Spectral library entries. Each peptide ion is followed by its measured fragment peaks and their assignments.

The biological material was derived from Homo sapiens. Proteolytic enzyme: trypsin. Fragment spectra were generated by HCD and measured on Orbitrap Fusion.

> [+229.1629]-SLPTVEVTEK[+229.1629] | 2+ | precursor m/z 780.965
120.080: 4
133.042: 2
136.075: 5
157.132: 2
173.149: 6
175.118: 3
175.156: 6
181.097: 2
186.153: 4
188.159: 9
199.106: 3
226.258: 2
229.166: 3
230.170: 100 (cleaved tag)
248.179: 7
280.163: 2
289.206: 6 (a(1))
299.189: 2
313.243: 2
317.201: 28 (b(1))
331.217: 18
358.213: 2
359.212: 50
376.275: 27 (y(1))
379.179: 2
402.291: 11 (a(2))
407.153: 1
412.275: 3 (b(2)-H2O)
427.217: 4 (internal PTVE)
430.288: 18 (b(2))
444.300: 10
472.296: 25
505.317: 5 (y(2))
523.278: 3
536.305: 16
543.330: 2
606.365: 10 (y(3))
608.848: 2
623.349: 3
628.385: 4 (b(4))
635.358: 17
640.286: 1
644.365: 2
650.326: 2
651.334: 5
683.371: 10
699.454: 2 (a(5))
705.433: 7 (y(4))
706.418: 2
715.403: 3
727.460: 4 (b(5))
736.411: 5
737.403: 2
752.385: 4
763.384: 2
764.402: 19
771.915: 3
772.403: 5
772.892: 2
797.416: 15
833.427: 2
834.475: 7 (y(5))
850.447: 3
856.501: 7 (b(6))
878.444: 16
880.436: 2
887.471: 2
908.439: 2
909.427: 2
926.459: 12
927.451: 4
933.552: 4 (y(6))
955.566: 3 (b(7))
956.541: 1
974.509: 2
980.487: 2
997.515: 5
1025.510: 7
1034.585: 3 (y(7))
1056.596: 2
1087.587: 2
1089.520: 12
1094.536: 1
1113.607: 2
1131.641: 19 (y(8))
1157.547: 3
1158.528: 2
1185.563: 5
1186.532: 3
1202.607: 12
1203.589: 9
1244.699: 2
1313.630: 2
1315.628: 2
1331.661: 6
1385.694: 3
1386.670: 6
1388.683: 5
1402.706: 10
1403.703: 28
Reliability: high

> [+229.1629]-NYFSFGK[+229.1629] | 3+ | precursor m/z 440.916
120.080: 100 (immonium F)
136.075: 12 (immonium Y)
144.079: 1
158.091: 2
172.075: 2
173.148: 1
175.118: 6
176.159: 1
207.112: 6
226.262: 3
229.166: 1
230.170: 14 (cleaved tag)
231.631: 2
259.139: 2
273.212: 1
276.166: 5
301.207: 4
316.217: 3 (a(1))
343.253: 2
344.212: 25 (b(1))
376.275: 9 (y(1))
389.248: 7
402.253: 3
430.250: 12
432.293: 1
433.296: 38 (y(2))
479.280: 15 (a(2))
507.275: 31 (b(2))
515.336: 2
536.318: 4
543.334: 3
580.365: 9 (y(3))
626.348: 4 (a(3))
654.342: 9 (b(3))
657.376: 4
665.360: 1
667.396: 6 (y(4))
713.378: 2 (a(4))
723.357: 6
724.370: 3
741.374: 4 (b(4))
Reliability: high

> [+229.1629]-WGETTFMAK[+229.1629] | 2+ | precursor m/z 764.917
120.081: 5 (immonium F)
156.122: 2
173.149: 5
175.156: 5
183.008: 2
186.153: 6
188.160: 7
226.252: 8
226.284: 10
229.167: 5
230.170: 100 (cleaved tag)
248.181: 2
365.182: 2
371.160: 2
376.275: 23 (y(1))
388.255: 11 (a(1))
388.467: 2
416.250: 13 (b(1))
447.311: 19 (y(2))
473.270: 6 (b(2))
574.319: 6 (a(3))
578.349: 13 (y(3))
602.313: 20 (b(3))
659.330: 3
675.373: 3
685.349: 2 (b(4)-H2O)
703.361: 7 (b(4))
725.416: 8 (y(4))
726.431: 3
736.432: 3
742.906: 4
755.911: 3 (precursor-H2O++)
756.398: 3 (precursor-NH3++)
760.386: 3
776.412: 6 (a(5))
786.398: 5 (b(5)-H2O)
804.411: 15 (b(5))
826.470: 7 (y(5))
923.473: 6
927.520: 10 (y(6))
928.511: 3
933.463: 4 (b(6)-H2O)
951.474: 14 (b(6))
952.490: 5
1054.505: 4
1082.512: 14 (b(7))
1113.577: 19 (y(8))
1153.560: 6 (b(8))
1171.572: 4
1299.655: 8
1353.657: 4
1370.682: 12
1371.693: 29
1374.712: 18
Reliability: high